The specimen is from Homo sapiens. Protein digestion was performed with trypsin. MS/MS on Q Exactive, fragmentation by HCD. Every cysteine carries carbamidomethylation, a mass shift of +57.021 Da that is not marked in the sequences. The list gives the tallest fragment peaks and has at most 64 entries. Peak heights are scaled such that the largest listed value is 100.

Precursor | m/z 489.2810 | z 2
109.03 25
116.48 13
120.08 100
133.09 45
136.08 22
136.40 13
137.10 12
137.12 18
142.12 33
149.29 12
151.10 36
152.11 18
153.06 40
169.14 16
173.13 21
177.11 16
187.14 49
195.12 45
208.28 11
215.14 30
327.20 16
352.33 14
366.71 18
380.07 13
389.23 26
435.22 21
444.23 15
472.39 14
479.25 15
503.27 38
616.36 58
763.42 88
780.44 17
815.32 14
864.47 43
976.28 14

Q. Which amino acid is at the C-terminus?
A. Lysine [K].

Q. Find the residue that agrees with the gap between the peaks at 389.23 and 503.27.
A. The gap comes to 114.04. The residue that fits is asparagine (N), residue mass 114.04.

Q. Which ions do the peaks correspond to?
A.
- imm(F), 120.08
- y1-H2O, 137.12
- a2, 187.14
- b2, 215.14
- y3, 389.23
- y4, 503.27
- y5, 616.36
- y6, 763.42
- y7, 864.47

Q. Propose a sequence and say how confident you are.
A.
1. LTFLNSFK[Label:13C(6)15N(2)] (confidence 99%)

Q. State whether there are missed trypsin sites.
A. The peptide contains none.

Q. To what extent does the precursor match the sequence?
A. Referenced to the computed m/z of 489.2809, the error is +0.1 ppm.

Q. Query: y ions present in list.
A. y3, y4, y5, y6 and y7.

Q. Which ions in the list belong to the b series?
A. b2.